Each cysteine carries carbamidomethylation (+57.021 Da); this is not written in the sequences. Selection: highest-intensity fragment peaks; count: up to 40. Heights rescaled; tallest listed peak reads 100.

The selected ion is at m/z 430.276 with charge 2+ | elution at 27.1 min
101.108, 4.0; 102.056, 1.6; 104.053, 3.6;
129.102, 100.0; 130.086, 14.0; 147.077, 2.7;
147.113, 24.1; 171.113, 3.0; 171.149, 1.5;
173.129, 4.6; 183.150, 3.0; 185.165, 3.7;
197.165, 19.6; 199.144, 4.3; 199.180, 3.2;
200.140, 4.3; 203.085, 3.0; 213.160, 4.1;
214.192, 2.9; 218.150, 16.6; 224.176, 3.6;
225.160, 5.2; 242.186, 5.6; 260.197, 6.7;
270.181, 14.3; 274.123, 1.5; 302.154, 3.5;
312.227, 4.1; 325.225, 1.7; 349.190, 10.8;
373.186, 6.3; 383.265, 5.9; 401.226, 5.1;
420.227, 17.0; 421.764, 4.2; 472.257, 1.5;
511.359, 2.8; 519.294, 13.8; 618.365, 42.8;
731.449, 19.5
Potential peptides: {"KIVVAMAK": "99%"}
Mods: none; Matched intensity: 86%; Bonds covered: 7 of 7; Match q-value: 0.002; Protein: Enoyl-CoA hydratase, mitochondrial (ECHS1, P30084); Taxon: Homo sapiens; Observed mass: 858.537 Da; Termini: one end was not made by the enzyme; Order not shown by the fragments: none
What each peak is:
101.108, 4.0 <a(1)>; 102.056, 1.6 <unassigned>; 104.053, 3.6 <M immonium>;
129.102, 100.0 <y(1)-H2O>; 130.086, 14.0 <y(1)-NH3>; 147.077, 2.7 <unassigned>;
147.113, 24.1 <y(1)>; 171.113, 3.0 <int(VA)>; 171.149, 1.5 <int(VV-CO)>;
173.129, 4.6 <unassigned>; 183.150, 3.0 <unassigned>; 185.165, 3.7 <int(IV-CO)>;
197.165, 19.6 <unassigned>; 199.144, 4.3 <int(VV)>; 199.180, 3.2 <unassigned>;
200.140, 4.3 <y(2)-H2O>; 203.085, 3.0 <int(AM)>; 213.160, 4.1 <int(IV)>;
214.192, 2.9 <a(2)>; 218.150, 16.6 <y(2)>; 224.176, 3.6 <b(2)-H2O>;
225.160, 5.2 <b(2)-NH3>; 242.186, 5.6 <b(2)>; 260.197, 6.7 <unassigned>;
270.181, 14.3 <int(VVA)>; 274.123, 1.5 <int(AMA)>; 302.154, 3.5 <int(VAM)>;
312.227, 4.1 <int(IVV)>; 325.225, 1.7 <unassigned>; 349.190, 10.8 <y(3)>;
373.186, 6.3 <unassigned>; 383.265, 5.9 <int(IVVA)>; 401.226, 5.1 <unassigned>;
420.227, 17.0 <y(4)>; 421.764, 4.2 <precursor-NH3++>; 472.257, 1.5 <unassigned>;
511.359, 2.8 <b(5)>; 519.294, 13.8 <y(5)>; 618.365, 42.8 <y(6)>;
731.449, 19.5 <y(7)>

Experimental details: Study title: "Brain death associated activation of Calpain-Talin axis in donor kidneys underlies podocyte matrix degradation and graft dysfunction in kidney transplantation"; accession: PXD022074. This one is from Homo sapiens. The proteins underwent trypsin digestion. Measured on Q Exactive HF.